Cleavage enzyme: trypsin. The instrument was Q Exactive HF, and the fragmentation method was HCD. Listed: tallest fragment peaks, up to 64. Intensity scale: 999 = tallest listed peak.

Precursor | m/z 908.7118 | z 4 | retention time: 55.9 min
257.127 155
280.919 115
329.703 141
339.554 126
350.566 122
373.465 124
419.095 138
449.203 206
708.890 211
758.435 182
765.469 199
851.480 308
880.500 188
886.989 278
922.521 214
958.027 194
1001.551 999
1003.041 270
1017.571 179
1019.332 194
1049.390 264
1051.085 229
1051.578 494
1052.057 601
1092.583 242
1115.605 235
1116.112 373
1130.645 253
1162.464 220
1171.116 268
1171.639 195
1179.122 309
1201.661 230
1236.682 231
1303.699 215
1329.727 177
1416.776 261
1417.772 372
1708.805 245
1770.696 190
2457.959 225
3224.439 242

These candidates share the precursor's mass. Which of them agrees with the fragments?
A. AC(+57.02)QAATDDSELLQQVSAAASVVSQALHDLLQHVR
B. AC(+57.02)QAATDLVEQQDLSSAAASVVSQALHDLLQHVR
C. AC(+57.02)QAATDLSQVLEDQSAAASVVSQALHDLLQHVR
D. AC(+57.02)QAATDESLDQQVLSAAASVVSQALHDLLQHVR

Result: A, AC(+57.02)QAATDDSELLQQVSAAASVVSQALHDLLQHVR.

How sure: secure, 99%
Explained peaks: 1001.551 [y19 2+]; 1051.578 [y20 2+ iso1]; 1417.772 [y12 iso1]; 1179.122 [y22 2+]; 851.480 [y15 2+]; 886.989 [y16 2+]; 1049.390 [b10]; 1416.776 [y12]; 1130.645 [y9]; 1201.661 [y10]; 1051.085 [y20 2+]; 1162.464 [b11]; 922.521 [y17 2+]; 708.890 [y12 2+]; 765.469 [y6]; 958.027 [y18 2+]; 880.500 [y7]; 758.435 [y13 2+]; 1017.571 [y8]; 1329.727 [y11]; 257.127 [internal QQ]